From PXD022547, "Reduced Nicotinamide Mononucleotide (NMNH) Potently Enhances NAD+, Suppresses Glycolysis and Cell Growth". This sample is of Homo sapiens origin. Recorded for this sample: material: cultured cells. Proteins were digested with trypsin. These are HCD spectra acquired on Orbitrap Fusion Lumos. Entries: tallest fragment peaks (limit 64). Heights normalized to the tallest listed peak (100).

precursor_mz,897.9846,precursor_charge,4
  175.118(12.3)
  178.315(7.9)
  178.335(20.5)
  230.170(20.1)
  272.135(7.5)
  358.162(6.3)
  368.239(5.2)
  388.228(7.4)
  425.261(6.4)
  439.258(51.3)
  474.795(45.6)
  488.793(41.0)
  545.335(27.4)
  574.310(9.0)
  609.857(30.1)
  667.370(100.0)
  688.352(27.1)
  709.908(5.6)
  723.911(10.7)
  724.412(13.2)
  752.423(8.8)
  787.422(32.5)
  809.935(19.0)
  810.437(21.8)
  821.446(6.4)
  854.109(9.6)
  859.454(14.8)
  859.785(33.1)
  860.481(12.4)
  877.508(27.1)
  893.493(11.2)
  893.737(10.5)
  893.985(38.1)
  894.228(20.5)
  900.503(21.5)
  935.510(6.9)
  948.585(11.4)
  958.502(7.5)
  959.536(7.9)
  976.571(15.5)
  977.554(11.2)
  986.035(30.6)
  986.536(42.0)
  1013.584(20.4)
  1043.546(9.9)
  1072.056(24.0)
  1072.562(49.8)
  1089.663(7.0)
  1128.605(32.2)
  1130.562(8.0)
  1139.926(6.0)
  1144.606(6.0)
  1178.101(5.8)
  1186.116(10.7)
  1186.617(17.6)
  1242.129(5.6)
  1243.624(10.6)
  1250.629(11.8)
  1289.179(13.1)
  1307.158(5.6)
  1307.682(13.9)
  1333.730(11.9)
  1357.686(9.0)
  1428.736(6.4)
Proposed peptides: {"(tmt)-RYTLNVLEDLGDGQK(tmt)ANDDIIVNWVNR": "high, 99%"}
PTMs: a TMT 6/10/11-plex tag on the N-terminus and a TMT 6/10/11-plex tag on K15 | Elemental formula: C152[13C]8H256N42[15N]2O49 | Protein match: Plastin-3 (PLS3, P13797) | Protein positions: 504-530 | Organism: Homo sapiens | Observed mass: 3587.909 Da
Annotated peaks:
175.118 → y1
388.228 → y3
574.310 → y4
688.352 → y5
787.422 → y6
900.503 → y7
1013.584 → y8
1128.605 → y9
1357.686 → y11
1428.736 → y12
893.493 → y13^2
986.035 → y15^2
1043.546 → y16^2
1072.056 → y17^2
1186.116 → y19^2
1250.629 → y20^2
877.508 → b5
439.258 → b5^2
976.571 → b6
488.793 → b6^2
1089.663 → b7
545.335 → b7^2
609.857 → b8^2
1333.730 → b9
667.370 → b9^2
723.911 → b10^2
752.423 → b11^2
809.935 → b12^2
859.454 → b19^3
272.135 → y2-NH3
1242.129 → y20-NH3^2
860.481 → b5-NH3
948.585 → a6
893.737 → parent-NH3^4
358.162 → internal LED
230.170 → whole tag
724.412 → b10^2 iso1
810.437 → b12^2 iso1
859.785 → b19^3 iso1
893.985 → parent-NH3^4 iso1
986.536 → y15^2 iso1
1072.562 → y17^2 iso1
1186.617 → y19^2 iso1